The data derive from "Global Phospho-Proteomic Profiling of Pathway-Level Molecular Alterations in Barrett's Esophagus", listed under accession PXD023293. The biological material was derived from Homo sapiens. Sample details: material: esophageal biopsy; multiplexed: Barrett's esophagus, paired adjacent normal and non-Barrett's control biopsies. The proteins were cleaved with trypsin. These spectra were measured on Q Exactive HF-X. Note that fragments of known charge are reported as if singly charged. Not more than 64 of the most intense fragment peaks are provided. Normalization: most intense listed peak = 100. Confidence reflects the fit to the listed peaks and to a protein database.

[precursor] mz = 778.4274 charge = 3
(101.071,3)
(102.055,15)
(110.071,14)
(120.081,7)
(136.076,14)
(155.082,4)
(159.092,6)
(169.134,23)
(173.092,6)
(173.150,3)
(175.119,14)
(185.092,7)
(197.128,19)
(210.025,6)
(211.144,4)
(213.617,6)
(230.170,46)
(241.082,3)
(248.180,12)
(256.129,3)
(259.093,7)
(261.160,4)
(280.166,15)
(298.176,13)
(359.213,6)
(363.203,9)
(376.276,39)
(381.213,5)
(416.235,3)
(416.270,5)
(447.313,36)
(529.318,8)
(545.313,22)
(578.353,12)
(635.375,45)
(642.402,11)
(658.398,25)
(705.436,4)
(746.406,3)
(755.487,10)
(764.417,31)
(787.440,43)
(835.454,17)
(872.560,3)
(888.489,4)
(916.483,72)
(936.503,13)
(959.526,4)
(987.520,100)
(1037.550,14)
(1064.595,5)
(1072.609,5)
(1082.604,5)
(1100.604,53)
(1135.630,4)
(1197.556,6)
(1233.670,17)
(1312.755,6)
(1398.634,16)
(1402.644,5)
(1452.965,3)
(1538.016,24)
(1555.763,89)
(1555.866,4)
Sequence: [TMT6plex]-SVELEEALPVTTAEGMAK[TMT6plex]
Reliability: 99%
Mods: a TMT 6/10/11-plex tag on the N-terminus and a TMT 6/10/11-plex tag on K18
Molecular formula: C96[13C]8H175N21[15N]2O34S
Theoretical neutral mass: 2332.2602 Da
Error: +0.1 ppm
Matched intensity: 69%
Backbone bonds with an ion: 15 of 17
Source protein: Histone H1.10 (H1-10, Q92522)
Residues: 2-19
Taxon: Homo sapiens
Observed mass: 2332.260 Da
Order taken from the database: S1-V2, P9-V10
Peak assignments:
* 102.06 = imm E
* 155.08 = int TA-18
* 169.13 = int PV-28
* 173.09 = int TA
* 197.13 = int PV
* 211.14 = int LP
* 230.17 = tag ion
* 241.08 = int EE-18
* 259.09 = int EE
* 280.17 = int PVT-18
* 298.18 = int PVT
* 376.28 = y1
* 416.27 = b2
* 447.31 = y2
* 545.31 = b3
* 578.35 = y3
* 635.38 = y4
* 658.40 = b4
* 746.41 = y5-18
* 764.42 = y5
* 787.44 = b5
* 835.45 = y6
* 888.49 = a6
* 916.48 = b6
* 936.50 = y7
* 959.53 = a7
* 987.52 = b7
* 1037.55 = y8
* 1072.61 = a8
* 1100.60 = b8
* 1233.67 = y10